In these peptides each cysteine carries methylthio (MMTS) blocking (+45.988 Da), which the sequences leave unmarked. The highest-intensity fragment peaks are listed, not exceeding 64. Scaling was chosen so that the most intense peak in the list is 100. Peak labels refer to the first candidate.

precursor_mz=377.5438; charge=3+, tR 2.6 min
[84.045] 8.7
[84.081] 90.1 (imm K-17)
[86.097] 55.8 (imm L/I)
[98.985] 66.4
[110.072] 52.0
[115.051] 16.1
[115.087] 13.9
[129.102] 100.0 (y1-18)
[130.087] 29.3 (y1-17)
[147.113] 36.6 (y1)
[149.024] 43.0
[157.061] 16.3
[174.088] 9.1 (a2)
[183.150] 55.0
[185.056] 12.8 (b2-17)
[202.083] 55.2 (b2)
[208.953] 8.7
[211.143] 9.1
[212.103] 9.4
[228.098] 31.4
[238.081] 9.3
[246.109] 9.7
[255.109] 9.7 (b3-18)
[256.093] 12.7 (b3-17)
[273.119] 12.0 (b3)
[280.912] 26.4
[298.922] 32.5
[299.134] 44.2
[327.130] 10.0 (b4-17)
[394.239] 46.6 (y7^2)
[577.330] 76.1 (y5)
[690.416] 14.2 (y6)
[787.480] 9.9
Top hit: SNAAPLSNTKK (prob. 99%)
Elemental formula: C47H83N15O17; Theoretical neutral mass: 1129.6091 Da; Intensity explained: 55%; Bond coverage: 6 of 10; From protein: PHD finger protein 3 (PHF3, Q92576); Residues: 150-160; Observed mass: 1129.610 Da; Residues the ladder does not order: S1-N2, S7-K10

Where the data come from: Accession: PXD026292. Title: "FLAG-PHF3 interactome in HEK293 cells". The analysed material came from Homo sapiens. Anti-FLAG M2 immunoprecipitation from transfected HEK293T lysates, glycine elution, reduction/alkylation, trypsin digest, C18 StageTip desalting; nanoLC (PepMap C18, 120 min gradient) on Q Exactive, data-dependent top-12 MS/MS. Recorded for this sample: strain: HEK293T; material: cells (anti-FLAG immunoprecipitate); time: 48 h after transfection; extract: glycine eluate, trypsin digest. Enzymatic digestion was performed using trypsin. Spectra were acquired by HCD fragmentation; the instrument was Q Exactive.